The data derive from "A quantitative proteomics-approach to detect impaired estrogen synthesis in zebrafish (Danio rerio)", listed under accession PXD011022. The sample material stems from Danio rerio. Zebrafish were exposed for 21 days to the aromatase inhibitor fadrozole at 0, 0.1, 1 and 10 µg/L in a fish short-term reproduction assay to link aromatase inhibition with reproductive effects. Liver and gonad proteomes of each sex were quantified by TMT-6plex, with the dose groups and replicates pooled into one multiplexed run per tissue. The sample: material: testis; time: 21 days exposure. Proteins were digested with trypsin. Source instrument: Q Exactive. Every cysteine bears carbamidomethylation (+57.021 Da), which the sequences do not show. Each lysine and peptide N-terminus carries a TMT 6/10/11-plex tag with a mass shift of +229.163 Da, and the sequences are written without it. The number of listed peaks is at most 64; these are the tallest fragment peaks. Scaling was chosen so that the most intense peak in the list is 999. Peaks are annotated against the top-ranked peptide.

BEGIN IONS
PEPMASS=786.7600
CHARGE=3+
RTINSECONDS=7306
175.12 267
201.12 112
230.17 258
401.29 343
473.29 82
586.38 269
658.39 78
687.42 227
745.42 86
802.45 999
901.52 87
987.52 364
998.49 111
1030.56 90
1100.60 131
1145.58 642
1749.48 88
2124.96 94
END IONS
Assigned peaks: 175.12 is y1 | 201.12 is int SL | 230.17 is tag ion | 401.29 is y3 | 473.29 is b3 | 586.38 is b4 | 658.39 is y6 | 687.42 is b5 | 745.42 is y7 | 802.45 is b6 | 901.52 is b7 | 987.52 is y9 | 1030.56 is b8 | 1100.60 is y10 | 1145.58 is b9
Candidate sequences:
#1 VGSLTDVEDILNQSAADILR, confident
Calculated mass: 2357.2641 Da
Matched intensity: 93%
Bonds covered: 13 of 19
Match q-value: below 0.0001
Protein: Laminin subunit beta-1 (lamb1a, Q8JHV7)
Residues: 1549-1568
Organism: Danio rerio
Stretches of unproven order: V1-S3, N12-Q13, A15-D17